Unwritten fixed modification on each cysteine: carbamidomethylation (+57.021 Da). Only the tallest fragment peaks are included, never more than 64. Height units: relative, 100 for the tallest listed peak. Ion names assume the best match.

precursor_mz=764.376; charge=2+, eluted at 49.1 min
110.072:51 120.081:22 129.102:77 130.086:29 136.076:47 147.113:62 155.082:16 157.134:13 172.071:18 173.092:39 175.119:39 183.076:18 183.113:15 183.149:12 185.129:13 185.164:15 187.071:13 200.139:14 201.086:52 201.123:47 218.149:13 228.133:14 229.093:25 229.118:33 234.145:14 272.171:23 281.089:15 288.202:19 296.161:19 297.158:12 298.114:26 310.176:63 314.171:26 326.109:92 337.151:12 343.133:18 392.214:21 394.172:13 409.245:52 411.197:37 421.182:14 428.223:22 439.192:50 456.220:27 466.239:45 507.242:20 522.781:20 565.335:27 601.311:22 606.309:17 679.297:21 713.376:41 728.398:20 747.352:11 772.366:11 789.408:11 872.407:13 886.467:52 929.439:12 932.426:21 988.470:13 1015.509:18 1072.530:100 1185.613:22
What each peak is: y1 +K = 147.113, y2 +Y = 310.176, y3 +V = 409.245, y5 +GV = 565.335, y6 +Y = 728.398, y8 +GT = 886.467, y9 +E = 1015.509, y10 +G = 1072.530, y11 +L = 1185.613, b3 +GGG = 172.071, b4 +G = 229.093, b5 +N = 343.133, b6 +L = 456.220, y1-H2O = 129.102, y1-NH3 = 130.086, y3-NH3 = 392.214, b5-NH3 = 326.109, b6-NH3 = 439.192, a6 = 428.223, internal-GE = 187.071, internal-NL-CO = 200.139, internal-NL = 228.133, Imm-Y = 136.076
Proposed peptide: GGGGNLGEGTYGVVYK
Chance of being right: 0.99
Formula: C67H102N18O23; Explained intensity: 49%; Backbone bonds with an ion: 11 of 15; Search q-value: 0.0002; Protein's organism: Ectocarpus siliculosus; Measured neutral mass: 1526.737 Da

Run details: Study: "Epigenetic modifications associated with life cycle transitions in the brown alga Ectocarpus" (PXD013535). Origin (species): Ectocarpus siliculosus. Experimental condition: strain: Ec32; material: histones from isolated nuclei; extract: acid-extracted histones, SDS-PAGE gel band, protease digest. Protease: trypsin. MS instrument: Q Exactive HF-X | fragmentation: HCD.